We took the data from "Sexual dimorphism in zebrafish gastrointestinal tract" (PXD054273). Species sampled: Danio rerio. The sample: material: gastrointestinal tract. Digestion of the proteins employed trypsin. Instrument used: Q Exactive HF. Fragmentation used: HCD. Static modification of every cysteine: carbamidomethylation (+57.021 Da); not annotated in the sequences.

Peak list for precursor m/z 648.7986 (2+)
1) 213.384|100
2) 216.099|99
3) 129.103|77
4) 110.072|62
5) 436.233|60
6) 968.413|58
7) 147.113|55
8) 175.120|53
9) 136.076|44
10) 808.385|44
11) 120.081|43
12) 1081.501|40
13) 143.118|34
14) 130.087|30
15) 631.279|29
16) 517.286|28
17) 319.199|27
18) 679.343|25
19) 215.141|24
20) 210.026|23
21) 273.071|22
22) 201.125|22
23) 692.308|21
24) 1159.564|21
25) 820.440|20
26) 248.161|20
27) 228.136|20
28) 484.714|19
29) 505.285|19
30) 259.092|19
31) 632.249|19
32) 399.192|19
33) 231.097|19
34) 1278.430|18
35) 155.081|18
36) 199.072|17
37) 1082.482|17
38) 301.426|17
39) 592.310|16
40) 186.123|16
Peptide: TNLCESSWATK (99%)
Theoretical neutral mass: 1295.5816 Da; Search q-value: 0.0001; Organism: Danio rerio; Residues the ladder does not order: T1-N2
Ion assignments:
147.113 y1
248.161 y2
319.199 y3
505.285 y4
592.310 y5
679.343 y6
808.385 y7
968.413 y8
484.714 y8 2+
1081.501 y9
216.099 b2
129.103 y1-H2O
130.087 y1-NH3
199.072 b2-NH3